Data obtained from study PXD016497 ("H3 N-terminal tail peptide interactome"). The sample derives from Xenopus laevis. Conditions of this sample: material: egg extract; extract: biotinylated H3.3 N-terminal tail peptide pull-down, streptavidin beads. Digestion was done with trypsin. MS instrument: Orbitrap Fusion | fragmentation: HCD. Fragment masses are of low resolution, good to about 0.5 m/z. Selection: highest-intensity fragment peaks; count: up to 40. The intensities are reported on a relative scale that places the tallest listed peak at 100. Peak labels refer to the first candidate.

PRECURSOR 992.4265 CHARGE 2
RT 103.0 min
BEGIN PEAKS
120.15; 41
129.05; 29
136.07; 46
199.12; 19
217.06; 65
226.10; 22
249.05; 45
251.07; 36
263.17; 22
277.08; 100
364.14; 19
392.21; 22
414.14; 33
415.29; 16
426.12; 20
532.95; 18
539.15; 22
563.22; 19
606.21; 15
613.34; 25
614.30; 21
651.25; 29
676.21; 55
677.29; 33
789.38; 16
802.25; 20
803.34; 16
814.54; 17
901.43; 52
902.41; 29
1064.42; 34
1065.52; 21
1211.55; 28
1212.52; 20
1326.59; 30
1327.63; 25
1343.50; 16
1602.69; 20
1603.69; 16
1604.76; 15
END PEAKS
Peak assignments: 251.07 b2, 414.14 b3, 676.21 b5, 901.43 b7, 1064.42 b8, 532.95 b8 2+, 1326.59 b10, 1602.69 b12, 217.06 y2-H2O, 364.14 y3-H2O, 1211.55 y9 or b9, 120.15 Imm-F, 136.07 Imm-Y, 902.41 b7 M+1, 1065.52 b8 M+1, 1327.63 b10 M+1, 1603.69 b12 M+1
Match: IHYFDPQYFDFEFES, confident
Theoretical neutral mass: 1982.8363 Da
Precursor mass error: +1.1 ppm
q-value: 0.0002
From protein: Eukaryotic translation initiation factor 3 subunit I (eif3i, Q66J51)
Species: Xenopus laevis